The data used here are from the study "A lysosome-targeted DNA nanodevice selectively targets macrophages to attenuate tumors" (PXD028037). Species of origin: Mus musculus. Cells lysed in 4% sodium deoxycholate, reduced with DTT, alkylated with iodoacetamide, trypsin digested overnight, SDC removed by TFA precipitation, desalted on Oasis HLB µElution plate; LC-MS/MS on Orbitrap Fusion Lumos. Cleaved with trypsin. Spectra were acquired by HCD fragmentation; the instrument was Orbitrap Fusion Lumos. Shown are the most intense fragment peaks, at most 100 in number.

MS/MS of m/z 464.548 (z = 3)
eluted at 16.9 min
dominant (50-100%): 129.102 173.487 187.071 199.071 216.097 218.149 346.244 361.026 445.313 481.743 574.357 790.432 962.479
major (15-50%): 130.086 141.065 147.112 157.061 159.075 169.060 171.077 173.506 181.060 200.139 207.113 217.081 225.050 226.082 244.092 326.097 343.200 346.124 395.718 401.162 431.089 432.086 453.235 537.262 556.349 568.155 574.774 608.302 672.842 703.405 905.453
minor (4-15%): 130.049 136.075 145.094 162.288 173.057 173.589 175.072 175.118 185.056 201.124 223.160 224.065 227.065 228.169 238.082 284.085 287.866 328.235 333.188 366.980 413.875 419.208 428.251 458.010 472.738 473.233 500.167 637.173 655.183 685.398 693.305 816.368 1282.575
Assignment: NEGEGDSEEVKAK
P(correct): 99%
Bond coverage: 10 of 12
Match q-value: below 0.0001
Measured neutral mass: 1390.622 Da
What each peak is: 129.102 [y1-18]; 130.086 [y1-17]; 147.112 [y1]; 159.075 [internal EG-28]; 169.060 [internal EG-18]; 173.057 [internal GD]; 187.071 [internal EG]; 199.071 [internal SE-18]; 200.139 [y2-18]; 201.124 [y2-17]; 216.097 [a2]; 217.081 [internal SE]; 218.149 [y2]; 223.160 [y4^2]; 226.082 [b2-18]; 227.065 [b2-17]; 228.169 [internal VK]; 244.092 [b2]; 284.085 [b3-17]; 328.235 [y3-18]; 343.200 [y6-18^2]; 346.124 [internal SEE]; 346.244 [y3]; 395.718 [y7^2]; 428.251 [internal EVKA]; 445.313 [y4]; 453.235 [y8^2]; 472.738 [y9-18^2]; 473.233 [y9-17^2]; 481.743 [y9^2]; 537.262 [y10-18^2]; 556.349 [y5-18]; 574.357 [y5]; 574.774 [y11^2]; 685.398 [y6-18]; 703.405 [y6]; 790.432 [y7]; 905.453 [y8]; 962.479 [y9]